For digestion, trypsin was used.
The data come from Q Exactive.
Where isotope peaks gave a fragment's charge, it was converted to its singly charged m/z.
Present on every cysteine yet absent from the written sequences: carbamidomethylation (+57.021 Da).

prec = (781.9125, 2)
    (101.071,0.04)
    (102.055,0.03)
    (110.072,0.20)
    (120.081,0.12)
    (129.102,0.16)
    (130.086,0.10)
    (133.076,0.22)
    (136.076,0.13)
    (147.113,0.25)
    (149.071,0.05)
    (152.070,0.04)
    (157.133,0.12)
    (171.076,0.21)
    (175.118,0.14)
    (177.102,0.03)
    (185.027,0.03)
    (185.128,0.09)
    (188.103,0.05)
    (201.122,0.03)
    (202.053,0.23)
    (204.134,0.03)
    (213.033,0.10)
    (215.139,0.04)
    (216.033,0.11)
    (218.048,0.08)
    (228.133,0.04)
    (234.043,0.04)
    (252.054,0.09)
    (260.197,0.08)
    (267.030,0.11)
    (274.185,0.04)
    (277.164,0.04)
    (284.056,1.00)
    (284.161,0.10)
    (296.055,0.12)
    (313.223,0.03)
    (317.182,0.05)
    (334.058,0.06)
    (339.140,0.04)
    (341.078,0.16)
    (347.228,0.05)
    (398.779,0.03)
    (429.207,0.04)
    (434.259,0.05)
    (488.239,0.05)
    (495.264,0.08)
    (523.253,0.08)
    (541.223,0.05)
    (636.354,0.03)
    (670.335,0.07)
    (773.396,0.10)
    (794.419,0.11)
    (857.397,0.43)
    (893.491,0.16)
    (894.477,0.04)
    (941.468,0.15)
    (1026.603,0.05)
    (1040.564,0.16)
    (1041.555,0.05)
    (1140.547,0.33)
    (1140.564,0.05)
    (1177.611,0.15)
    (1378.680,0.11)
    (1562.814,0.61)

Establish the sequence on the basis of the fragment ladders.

Given a precursor m/z of 781.9125 and a charge of 2+, the neutral mass equals 1561.810 Da.

y series, C-terminal end first, starting from the mass of water plus a proton (19.018):
y1 147.113: +128.095 = K
y2 260.197: +113.084 = L/I
y3 347.228: +87.031 = S
y4 434.259: +87.031 = S
y6 636.354: +202.095 = a gap that fits A + M, or T + T (order open)
y8 794.419: +158.065 = a gap that fits A + S, or G + T (order open)
y9 893.491: +99.072 = V
y10 1040.564: +147.073 = F
y11 1177.611: +137.047 = H
y13 1378.680: +201.069 = a gap that fits N + S (order open)
Remainder from the last y ion to MH+: 184.14 = a gap that fits A + L/I (order open)

b series, read from the N-terminus, beginning at a proton (1.007):
b2 185.128: +184.121 = a gap that fits A + L/I (order open)
b? 523.253: +338.125 = an unassigned stretch
b? 670.335: +147.082 = F

Putting the steps together: <gap 184.121><gap 201.069>HFV<gap 158.065><gap 202.095>SSLK. This is not a full sequence. I and L are not distinguished.

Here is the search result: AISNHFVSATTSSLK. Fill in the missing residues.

The gap of 184.121 is AI, calculated 184.121.
The gap of 201.069 is SN, calculated 201.075.
The gap of 158.065 is SA, calculated 158.069.
The gap of 202.095 is TT, calculated 202.095.
The peptide's calculated mass is 1561.810 Da.

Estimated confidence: 99%
Assigned peaks: 1562.814 (p), 147.113 (y1), 110.072 (Imm-H), 129.102 (y1-H2O), 1040.564 (y10), 893.491 (y9), 1177.611 (y11), 157.133 (a2), 120.081 (Imm-F), 794.419 (y8), 1378.680 (y13), 773.396 (p-NH3 2+), 130.086 (y1-NH3), 185.128 (b2), 495.264 (a5), 260.197 (y2), 523.253 (b5), 670.335 (b6), 347.228 (y3), 434.259 (y4), 339.140 (SNH internal), 636.354 (y6)